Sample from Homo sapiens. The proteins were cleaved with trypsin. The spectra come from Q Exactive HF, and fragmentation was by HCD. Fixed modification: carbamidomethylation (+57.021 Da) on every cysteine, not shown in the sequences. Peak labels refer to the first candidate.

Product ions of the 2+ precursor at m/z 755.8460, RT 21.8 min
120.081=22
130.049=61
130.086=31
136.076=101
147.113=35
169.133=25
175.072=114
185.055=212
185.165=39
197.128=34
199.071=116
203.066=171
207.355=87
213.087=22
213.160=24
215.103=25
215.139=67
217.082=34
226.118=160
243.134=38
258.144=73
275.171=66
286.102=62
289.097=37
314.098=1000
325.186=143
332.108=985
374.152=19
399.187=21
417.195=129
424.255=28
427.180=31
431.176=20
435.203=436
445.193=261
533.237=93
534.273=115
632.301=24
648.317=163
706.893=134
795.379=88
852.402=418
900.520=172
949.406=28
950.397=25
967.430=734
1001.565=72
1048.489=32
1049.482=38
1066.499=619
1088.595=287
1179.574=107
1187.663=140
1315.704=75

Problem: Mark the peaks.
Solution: y1 +K 147.113, y2 +Q 275.171, y3 +C 435.203, y4 +V 534.273, y5 +N 648.317, y6 +F 795.379, y7 +G 852.402, y8 +D 967.430, y9 +V 1066.499, y10 +I 1179.574, b2 +DS 203.066, b3 +E 332.108, b4 +I 445.193, y1-NH3 130.086, y2-NH3 258.144, y8-NH3 950.397, y9-H2O 1048.489, y9-NH3 1049.482, b2-H2O 185.055, b3-H2O 314.098, b4-H2O 427.180, a2 175.072, a4 417.195, internal IV-CO 185.165, internal SE-H2O 199.071, internal IV 213.160, internal VD 215.103, internal EI-CO 215.139, internal SE 217.082, internal EI 243.134, internal CQ 289.097, internal NVC 374.152, Imm-F 120.081

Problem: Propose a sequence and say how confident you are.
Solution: {"DSEIVDGFNVCQK": 0.99}

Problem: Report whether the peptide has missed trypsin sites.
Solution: There are none.